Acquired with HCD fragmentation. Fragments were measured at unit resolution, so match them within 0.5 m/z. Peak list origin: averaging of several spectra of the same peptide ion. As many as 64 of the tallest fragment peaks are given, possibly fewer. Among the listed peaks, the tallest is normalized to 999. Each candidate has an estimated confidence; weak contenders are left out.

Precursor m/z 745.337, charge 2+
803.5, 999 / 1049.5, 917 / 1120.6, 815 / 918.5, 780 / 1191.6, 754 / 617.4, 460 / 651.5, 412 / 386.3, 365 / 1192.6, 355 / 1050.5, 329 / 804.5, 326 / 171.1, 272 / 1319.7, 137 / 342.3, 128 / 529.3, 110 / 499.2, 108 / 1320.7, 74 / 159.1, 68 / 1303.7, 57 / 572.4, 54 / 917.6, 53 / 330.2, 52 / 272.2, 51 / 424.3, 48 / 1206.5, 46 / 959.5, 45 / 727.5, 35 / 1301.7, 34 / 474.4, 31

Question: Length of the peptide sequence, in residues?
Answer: 14 residues.

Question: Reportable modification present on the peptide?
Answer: Yes, specifically carbamidomethylation on C10.

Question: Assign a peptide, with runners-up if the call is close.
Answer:
- AVQAAMDWAC[+57.0215]GPGR (confidence 99%)

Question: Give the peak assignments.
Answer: y7 (803.5), y9 (1049.5), y10 (1120.6), y8 (918.5), y11 (1191.6), y6 (617.4), y12-H2O++ (651.5), y4 (386.3), y11 M+1 (1192.6), y9 M+1 (1050.5), y7 M+1 (804.5), b2 (171.1), y12 (1319.7), a4 (342.3), y5-NH3 (529.3), y12 M+1 (1320.7), Imm-W (159.1), b6 (572.4), b5-NH3 (424.3), y12-H2O (1301.7)

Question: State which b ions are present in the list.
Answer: b2 and b6.

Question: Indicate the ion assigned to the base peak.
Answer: For m/z 803.5, the assignment is y7: the last 7 residues (WACGPGR), charge 1+.

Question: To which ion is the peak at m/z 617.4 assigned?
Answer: m/z: 617.4 | Ion: y6 | Description: the last 6 residues (ACGPGR), charge 1+